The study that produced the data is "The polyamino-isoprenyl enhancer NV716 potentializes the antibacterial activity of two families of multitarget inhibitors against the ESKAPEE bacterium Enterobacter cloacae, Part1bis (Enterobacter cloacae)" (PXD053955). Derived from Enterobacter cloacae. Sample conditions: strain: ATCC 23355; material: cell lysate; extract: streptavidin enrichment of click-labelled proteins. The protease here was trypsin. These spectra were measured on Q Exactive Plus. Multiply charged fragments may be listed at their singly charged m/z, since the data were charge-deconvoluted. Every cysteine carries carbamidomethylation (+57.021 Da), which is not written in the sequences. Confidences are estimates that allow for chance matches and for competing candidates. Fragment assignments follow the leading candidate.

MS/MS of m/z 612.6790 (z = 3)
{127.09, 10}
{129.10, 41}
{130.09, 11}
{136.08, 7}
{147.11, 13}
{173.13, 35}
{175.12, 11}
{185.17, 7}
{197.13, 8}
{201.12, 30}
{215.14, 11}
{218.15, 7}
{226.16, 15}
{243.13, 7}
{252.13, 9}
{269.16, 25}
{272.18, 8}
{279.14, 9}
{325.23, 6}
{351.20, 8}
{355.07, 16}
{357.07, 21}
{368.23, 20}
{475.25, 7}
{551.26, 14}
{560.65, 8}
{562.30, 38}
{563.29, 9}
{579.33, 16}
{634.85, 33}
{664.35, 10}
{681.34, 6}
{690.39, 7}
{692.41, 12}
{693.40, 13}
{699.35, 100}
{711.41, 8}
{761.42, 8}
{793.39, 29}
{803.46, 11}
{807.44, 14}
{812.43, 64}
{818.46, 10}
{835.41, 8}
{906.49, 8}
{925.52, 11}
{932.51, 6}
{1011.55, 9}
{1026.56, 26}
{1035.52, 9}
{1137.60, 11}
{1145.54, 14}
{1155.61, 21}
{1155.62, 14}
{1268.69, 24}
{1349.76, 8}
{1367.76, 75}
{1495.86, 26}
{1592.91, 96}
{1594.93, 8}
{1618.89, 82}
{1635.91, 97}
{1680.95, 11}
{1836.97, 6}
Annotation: 147.11 -> y1 | 218.15 -> y2 | 475.25 -> y4 | 699.35 -> y6 | 812.43 -> y7 | 925.52 -> y8 | 1026.56 -> y9 | 1155.61 -> y10 | 1268.69 -> y11 | 634.85 -> y11++ | 1367.76 -> y12 | 1635.91 -> y14 | 818.46 -> y14++ | 201.12 -> b2 | 1618.89 -> b14 | 129.10 -> y1-H2O | 130.09 -> y1-NH3 | 1137.60 -> y10-H2O | 761.42 -> y13-NH3++ | 173.13 -> a2 | 197.13 -> int(TI-H2O) | 215.14 -> int(TI) | 243.13 -> int(LE) | 269.16 -> int(PK[Carbamyl]) | 368.23 -> int(PK[Carbamyl]V) | 711.41 -> int(PK[Carbamyl]VLET)
Match: ISPK[Carbamyl]VLETILHSEQAK
How sure: fairly confident, 90%
Modified residues: carbamylation on K4
Monoisotopic mass: 1835.0153 Da
Precursor mass error: -0.1 ppm
Matched intensity: 59%
Bonds covered: 11 of 15